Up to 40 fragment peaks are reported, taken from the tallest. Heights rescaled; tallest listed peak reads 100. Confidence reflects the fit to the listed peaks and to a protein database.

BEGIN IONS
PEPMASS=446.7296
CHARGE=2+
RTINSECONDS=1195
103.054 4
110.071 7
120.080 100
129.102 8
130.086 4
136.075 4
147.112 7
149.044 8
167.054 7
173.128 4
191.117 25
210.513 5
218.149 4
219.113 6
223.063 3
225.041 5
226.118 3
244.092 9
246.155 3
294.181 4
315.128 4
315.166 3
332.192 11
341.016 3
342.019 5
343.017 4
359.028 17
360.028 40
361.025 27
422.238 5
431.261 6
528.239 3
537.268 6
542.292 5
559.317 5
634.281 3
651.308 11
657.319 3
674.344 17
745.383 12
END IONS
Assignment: FADQVNAK 99%
Modifications: none | Formula: C39H61N11O13 | Calculated mass: 891.4450 Da | Mass error: -0.4 ppm | Matched intensity: 56% | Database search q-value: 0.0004
Marked peaks: F immonium = 120.080, y1-H2O+ = 129.102, y1-NH3+ = 130.086, y1+ = 147.112, a2+ = 191.117, y2+ = 218.149, b2+ = 219.113, internal DQ = 244.092, internal ADQ = 315.128, y3-NH3+ = 315.166, y3+ = 332.192, y4+ = 431.261, y5-NH3+ = 542.292, y5+ = 559.317, y6-NH3+ = 657.319, y6+ = 674.344, y7+ = 745.383

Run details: Proteins were cut into peptides with trypsin. MS used: Q Exactive HF.